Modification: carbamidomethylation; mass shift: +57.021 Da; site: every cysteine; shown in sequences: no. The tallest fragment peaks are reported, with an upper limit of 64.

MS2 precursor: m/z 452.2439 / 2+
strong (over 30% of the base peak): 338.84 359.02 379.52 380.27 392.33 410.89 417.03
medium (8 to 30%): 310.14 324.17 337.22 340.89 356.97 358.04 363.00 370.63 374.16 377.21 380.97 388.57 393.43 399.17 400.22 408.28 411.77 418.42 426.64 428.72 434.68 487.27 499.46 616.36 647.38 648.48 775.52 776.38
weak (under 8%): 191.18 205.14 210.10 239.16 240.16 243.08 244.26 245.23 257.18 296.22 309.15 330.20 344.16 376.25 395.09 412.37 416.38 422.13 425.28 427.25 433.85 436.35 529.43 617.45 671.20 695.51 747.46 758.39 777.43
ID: KQCKPSR
Conf.: 0.95
Modified residues: only the fixed ones; Molecular formula: C36H66N14O11S; Calculated monoisotopic mass: 902.4756 Da; Precursor error: -2.6 ppm; Matched intensity: 21%; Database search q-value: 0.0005; Protein: Insulin-like growth factor-binding protein 5 (IGFBP5, P24593); Position in protein: 228-234; Protein's organism: Homo sapiens; Residues the ladder does not order: P5-R7
Peak labels: [(239.16, "b2-H2O"), (257.18, "b2"), (324.17, "y5²⁺"), (359.02, "y3"), (399.17, "b3-H2O"), (400.22, "b3-NH3"), (417.03, "b3"), (487.27, "y4"), (647.38, "y5"), (758.39, "y6-NH3"), (775.52, "y6")]

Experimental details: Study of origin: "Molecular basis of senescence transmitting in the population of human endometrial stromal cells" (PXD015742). In terms of species, the sample is from Homo sapiens. Sample details: strain: endometrial stromal cells from menstrual blood; material: conditioned medium (secretome); treatment: sublethal H2O2 oxidative stress (senescent); time: 7 days after oxidative stress; medium: serum-free DMEM/F12, 16 h conditioning. The proteins underwent trypsin digestion. Measurements were performed with LTQ Orbitrap Velos as the instrument. MS2 resolution: low (0.5 m/z tolerance).